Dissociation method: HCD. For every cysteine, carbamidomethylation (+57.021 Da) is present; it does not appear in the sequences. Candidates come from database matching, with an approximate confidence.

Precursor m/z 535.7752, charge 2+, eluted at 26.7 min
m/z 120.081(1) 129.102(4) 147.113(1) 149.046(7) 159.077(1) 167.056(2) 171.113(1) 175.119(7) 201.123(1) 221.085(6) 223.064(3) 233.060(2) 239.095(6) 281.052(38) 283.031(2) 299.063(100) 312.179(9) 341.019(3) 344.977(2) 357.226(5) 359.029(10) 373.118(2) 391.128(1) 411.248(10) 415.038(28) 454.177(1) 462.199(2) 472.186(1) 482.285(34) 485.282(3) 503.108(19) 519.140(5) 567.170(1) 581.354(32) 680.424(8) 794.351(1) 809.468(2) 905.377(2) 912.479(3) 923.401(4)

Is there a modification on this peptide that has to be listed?
No modifications to list.

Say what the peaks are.
  175.119 y1 +R
  312.179 y2 +H
  411.248 y3 +V
  482.285 y4 +A
  581.354 y5 +V
  680.424 y6 +V
  809.468 y7 +E
  391.128 b3 +TCE
  373.118 b3-18
  472.186 b4-18

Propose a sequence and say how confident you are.
TCEVVAVHR (prob. 0.99)

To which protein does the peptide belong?
Chemokine-like protein TAFA-4 (TAFA4, Q96LR4), residues 52 to 60.

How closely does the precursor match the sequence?
theoretical_mz=535.7742; error=+1.9 ppm.